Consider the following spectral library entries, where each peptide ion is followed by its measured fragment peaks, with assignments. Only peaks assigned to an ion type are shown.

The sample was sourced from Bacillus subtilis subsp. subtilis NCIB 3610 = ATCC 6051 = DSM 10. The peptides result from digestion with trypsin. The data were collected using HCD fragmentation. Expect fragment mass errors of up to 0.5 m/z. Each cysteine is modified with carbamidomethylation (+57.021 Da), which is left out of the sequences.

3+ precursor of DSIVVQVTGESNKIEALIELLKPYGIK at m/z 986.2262
243.11 <11.9%> y2-NH3
288.14 <10.6%> a3
298.14 <70.4%> b3-H2O
316.16 <76.8%> b3
317.16 <19.1%> y3
397.17 <8.7%> b4-H2O
415.17 <67.7%> b4
416.16 <16.8%> b4 M+1
486.25 <6.6%> a5
514.15 <26.5%> b5
515.19 <12.1%> b5 M+1
559.18 <10.0%> y5-H2O
577.18 <62.4%> y5
578.21 <18.7%> y5 M+1
587.49 <6.6%> y10++
642.28 <13.6%> b6
705.27 <22.1%> y6
706.29 <12.1%> y6 M+1
741.29 <10.4%> b7
800.83 <10.2%> b15++ or y14++
818.42 <17.4%> y7
819.62 <11.3%> y7 M+1
836.43 <7.9%> b16++
881.49 <10.8%> b9-H2O or y24+++
892.39 <6.9%> b17++
965.57 <9.1%> y17++
1029.60 <10.8%> y18++
1058.21 <30.5%> y19++
1060.62 <20.4%> y9
1061.64 <11.8%> y9 M+1
1109.01 <100.0%> y20++
1173.67 <15.8%> y10
1174.63 <10.2%> y10 M+1
Probability correct: 99%

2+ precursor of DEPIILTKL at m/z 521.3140
217.17 <51.1%> a2
227.10 <6.6%> b2-H2O
245.04 <25.3%> b2
260.18 <18.7%> y2
342.13 <7.6%> b3
361.17 <16.2%> y3
399.44 <100.0%> y7++
474.42 <24.8%> y4
512.45 <16.8%> precursor-H2O++
587.28 <47.6%> y5
588.31 <9.1%> y5 M+1
700.35 <9.8%> y6
797.47 <40.6%> y7
798.49 <13.9%> y7 M+1
Probability correct: 99%

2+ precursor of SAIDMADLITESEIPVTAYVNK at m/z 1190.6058
261.13 <30.5%> y2
272.16 <28.2%> b3
360.23 <35.2%> y3
369.23 <31.4%> b4-H2O
387.12 <27.6%> b4
500.25 <25.0%> b5-H2O
523.31 <36.1%> y4
571.12 <24.6%> b6-H2O
589.22 <77.2%> b6
590.21 <18.0%> b6 M+1
686.29 <27.3%> b7-H2O
695.29 <33.8%> y6
704.19 <32.9%> b7
817.38 <42.2%> b8
891.43 <100.0%> y8
1004.40 <15.6%> y9
Probability correct: 99%